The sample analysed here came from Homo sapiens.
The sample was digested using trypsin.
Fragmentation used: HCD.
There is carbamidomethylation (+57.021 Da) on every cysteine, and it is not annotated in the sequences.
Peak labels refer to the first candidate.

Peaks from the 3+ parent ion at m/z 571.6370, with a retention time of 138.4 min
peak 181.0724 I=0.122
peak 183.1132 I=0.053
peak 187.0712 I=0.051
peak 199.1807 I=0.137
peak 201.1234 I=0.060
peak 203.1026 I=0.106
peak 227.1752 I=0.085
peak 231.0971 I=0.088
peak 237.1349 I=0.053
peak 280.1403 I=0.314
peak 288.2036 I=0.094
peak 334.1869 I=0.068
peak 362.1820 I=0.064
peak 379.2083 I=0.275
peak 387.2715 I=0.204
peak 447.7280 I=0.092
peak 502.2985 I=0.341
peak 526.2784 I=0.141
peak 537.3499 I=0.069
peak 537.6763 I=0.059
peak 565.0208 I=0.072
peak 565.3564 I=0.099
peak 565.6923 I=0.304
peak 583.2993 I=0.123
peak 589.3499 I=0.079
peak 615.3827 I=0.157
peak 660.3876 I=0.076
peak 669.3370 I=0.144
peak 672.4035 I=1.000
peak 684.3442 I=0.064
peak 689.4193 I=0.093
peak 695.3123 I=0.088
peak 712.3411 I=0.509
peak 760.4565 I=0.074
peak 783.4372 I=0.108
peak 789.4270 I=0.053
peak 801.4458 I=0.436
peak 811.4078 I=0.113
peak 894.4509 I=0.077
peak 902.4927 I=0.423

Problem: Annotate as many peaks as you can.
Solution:
y6	672.4035
b6	712.3411
y7	801.4458
y8	902.4927
y4	502.2985
b2	280.1403
b3	379.2083
y3	387.2715
y5	615.3827
b4	526.2784
b5	583.2993
b1	181.0724
b7	811.4078
y7-H2O	783.4372
int. TE-CO	203.1026
y2	288.2036
b8-H2O++	447.7280
int. TE	231.0971
b8-H2O	894.4509
a6	684.3442
int. VT	201.1234
int. VT-H2O	183.1132
int. GE	187.0712

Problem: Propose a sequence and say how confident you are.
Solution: (+43.01)-HVVFGEVTEGLDVLR (prob. 99%)

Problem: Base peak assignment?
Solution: What appears at m/z 672.4035 is y6, namely the last 6 residues (GLDVLR), charge 1+.

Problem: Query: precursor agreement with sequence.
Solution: A theoretical m/z of 571.6371 puts the error at -0.1 ppm.

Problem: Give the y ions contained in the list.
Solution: y2, y3, y4, y5, y6, y7 and y8.